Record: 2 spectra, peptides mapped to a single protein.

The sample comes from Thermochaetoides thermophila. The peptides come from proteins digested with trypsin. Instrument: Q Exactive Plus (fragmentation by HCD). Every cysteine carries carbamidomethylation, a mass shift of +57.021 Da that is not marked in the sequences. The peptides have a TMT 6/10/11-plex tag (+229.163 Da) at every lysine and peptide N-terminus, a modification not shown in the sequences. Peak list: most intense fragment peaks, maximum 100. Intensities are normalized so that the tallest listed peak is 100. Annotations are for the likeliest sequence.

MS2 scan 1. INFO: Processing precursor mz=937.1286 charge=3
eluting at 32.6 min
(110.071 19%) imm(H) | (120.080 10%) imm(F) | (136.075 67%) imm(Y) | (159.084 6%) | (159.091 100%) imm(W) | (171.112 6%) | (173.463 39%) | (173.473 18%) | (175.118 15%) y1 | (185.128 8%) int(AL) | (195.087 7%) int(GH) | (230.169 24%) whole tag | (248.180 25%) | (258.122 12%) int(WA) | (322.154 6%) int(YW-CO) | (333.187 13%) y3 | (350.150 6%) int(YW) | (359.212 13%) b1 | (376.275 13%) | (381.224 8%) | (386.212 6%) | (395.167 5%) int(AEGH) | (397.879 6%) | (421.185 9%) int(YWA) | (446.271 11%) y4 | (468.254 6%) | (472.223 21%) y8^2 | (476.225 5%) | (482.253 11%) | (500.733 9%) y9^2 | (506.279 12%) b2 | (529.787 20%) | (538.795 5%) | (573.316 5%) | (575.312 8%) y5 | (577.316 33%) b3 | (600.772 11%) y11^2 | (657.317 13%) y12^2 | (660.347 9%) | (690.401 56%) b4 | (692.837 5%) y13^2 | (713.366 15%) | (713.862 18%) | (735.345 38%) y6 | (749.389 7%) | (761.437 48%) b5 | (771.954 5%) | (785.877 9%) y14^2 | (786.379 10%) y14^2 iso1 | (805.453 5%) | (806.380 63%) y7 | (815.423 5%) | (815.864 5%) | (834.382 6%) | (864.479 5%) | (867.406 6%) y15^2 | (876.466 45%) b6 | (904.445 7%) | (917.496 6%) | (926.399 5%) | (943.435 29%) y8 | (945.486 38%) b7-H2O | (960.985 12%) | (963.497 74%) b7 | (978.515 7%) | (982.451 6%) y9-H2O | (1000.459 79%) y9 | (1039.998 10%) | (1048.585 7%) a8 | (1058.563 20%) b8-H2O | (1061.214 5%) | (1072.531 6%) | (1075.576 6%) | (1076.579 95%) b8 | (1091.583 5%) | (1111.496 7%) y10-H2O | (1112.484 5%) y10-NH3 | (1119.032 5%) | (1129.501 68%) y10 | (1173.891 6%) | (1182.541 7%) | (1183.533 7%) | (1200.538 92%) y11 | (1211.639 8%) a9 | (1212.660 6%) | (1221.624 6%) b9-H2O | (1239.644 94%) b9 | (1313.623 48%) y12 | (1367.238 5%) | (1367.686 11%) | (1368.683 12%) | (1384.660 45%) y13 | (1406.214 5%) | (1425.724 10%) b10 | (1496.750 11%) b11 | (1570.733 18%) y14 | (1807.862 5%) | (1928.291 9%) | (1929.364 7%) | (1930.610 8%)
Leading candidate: EFALAN(+0.98)SLYWALAEGHACEISAR [almost certain, 99%]

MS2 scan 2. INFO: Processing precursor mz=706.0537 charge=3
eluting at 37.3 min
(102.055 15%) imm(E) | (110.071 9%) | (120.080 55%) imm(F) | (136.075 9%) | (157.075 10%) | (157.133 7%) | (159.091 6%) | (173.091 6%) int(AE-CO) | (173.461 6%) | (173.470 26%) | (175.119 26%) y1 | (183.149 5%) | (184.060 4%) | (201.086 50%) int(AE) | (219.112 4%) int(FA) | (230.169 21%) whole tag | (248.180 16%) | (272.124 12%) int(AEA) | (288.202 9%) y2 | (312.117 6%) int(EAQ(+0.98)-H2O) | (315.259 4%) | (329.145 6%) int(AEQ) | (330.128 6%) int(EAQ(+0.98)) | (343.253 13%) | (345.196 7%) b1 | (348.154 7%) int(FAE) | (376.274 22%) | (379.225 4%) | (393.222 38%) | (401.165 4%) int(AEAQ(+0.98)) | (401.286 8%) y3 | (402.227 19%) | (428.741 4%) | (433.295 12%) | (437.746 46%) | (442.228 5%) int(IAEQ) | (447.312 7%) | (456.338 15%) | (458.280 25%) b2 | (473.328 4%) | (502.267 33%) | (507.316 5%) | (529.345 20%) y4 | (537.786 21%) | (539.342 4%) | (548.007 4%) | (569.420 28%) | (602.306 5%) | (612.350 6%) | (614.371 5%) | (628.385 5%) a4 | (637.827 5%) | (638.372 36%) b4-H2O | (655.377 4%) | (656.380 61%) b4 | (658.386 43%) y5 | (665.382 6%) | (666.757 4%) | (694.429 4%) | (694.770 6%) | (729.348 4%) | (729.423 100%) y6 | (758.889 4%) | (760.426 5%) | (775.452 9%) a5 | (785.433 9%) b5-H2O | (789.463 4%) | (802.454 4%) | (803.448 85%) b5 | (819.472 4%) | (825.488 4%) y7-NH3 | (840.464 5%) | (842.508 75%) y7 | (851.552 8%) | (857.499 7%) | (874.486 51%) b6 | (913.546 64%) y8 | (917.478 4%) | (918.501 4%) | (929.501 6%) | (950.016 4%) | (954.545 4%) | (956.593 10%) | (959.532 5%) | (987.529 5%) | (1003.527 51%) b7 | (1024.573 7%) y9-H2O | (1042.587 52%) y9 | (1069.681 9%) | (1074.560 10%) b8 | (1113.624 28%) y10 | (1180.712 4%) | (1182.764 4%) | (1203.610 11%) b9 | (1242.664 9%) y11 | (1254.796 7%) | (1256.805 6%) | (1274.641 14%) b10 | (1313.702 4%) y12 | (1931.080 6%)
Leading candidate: DLPTFAEAQ(+0.98)AIAEQIIR [almost certain, 99%]

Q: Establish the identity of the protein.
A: ATP synthase subunit gamma (CTHT_0057740, G0SCM3, Chaetomium thermophilum).

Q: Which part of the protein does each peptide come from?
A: DLPTFAEAQAIAEQIIR (158-174), EFALANSLYWALAEGHACEISAR (229-251).

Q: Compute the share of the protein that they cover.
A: Of 298 residues, they cover 40 (13%).